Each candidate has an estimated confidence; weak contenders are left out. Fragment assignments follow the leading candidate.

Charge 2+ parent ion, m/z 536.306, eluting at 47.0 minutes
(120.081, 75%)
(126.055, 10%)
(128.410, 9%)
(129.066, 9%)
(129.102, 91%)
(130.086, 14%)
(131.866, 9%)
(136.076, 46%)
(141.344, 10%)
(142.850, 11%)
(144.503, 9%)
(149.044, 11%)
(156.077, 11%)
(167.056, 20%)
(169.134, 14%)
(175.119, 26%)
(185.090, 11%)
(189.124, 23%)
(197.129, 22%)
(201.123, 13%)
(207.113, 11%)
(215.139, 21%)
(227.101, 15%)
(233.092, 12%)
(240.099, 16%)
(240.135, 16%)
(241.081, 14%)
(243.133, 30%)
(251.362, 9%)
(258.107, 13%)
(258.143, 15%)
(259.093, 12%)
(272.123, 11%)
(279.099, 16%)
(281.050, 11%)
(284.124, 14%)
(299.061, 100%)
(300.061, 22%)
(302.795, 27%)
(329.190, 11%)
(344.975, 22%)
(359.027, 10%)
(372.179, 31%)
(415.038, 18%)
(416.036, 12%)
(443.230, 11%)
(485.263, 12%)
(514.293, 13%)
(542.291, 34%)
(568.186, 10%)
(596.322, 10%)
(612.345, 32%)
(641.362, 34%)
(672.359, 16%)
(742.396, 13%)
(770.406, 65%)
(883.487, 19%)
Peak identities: 189.124 (y2), 240.135 (b2-H2O), 258.143 (b2), 443.230 (b5), 542.291 (b6), 641.362 (b7), 770.406 (b8), 883.487 (b9)
Top candidate: KEAGGVVELVA (0.99)
Elemental formula: C47H82N12O16 | Calculated monoisotopic mass: 1070.5972 Da | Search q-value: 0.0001 | Precursor neutral mass: 1070.597 Da

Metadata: Conditions of this sample: material: conidial surface peptides (trypsin shaving); medium: potato dextrose agar. Enzymatic digestion was performed using trypsin. Mass spectrometer used: Q Exactive HF.